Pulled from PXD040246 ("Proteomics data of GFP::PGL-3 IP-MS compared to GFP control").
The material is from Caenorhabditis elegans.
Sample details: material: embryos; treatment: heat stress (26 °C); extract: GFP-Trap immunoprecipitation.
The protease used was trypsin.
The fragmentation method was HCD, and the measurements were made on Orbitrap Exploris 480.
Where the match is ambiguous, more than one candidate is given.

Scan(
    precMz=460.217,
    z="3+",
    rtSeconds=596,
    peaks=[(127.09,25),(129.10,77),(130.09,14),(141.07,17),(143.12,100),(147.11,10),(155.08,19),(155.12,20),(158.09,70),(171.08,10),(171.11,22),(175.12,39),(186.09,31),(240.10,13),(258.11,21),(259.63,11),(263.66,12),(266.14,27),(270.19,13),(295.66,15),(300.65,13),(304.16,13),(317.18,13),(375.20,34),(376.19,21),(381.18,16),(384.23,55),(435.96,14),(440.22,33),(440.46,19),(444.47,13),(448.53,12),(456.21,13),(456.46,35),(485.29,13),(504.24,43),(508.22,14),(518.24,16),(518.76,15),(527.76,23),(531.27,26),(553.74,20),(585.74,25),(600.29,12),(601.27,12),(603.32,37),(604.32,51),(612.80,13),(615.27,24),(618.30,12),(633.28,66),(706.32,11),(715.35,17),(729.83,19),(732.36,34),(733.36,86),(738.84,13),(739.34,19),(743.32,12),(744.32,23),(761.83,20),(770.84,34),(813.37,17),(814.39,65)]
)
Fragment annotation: 127.09 = b2-NH3^2, 158.09 = y1-NH3, 175.12 = y1, 266.14 = b4^2, 270.19 = b2, 300.65 = b5-H2O^2, 304.16 = y2, 375.20 = y3, 381.18 = y6^2, 384.23 = b3, 504.24 = y4, 531.27 = b4, 600.29 = b5-H2O, 601.27 = b5-NH3, 615.27 = y5-H2O, 618.30 = b5, 633.28 = y5, 743.32 = y6-H2O, 744.32 = y6-NH3
Proposed sequence: RLNM(+15.99)SQEEAER
Match probability: 0.99
Chemical formula: C53H91N19O22S
Calculated mass: 1377.6307 Da
Intensity explained: 32%
Backbone bonds with an ion: 9 of 10
Organism: Caenorhabditis elegans
Observed mass: 1377.629 Da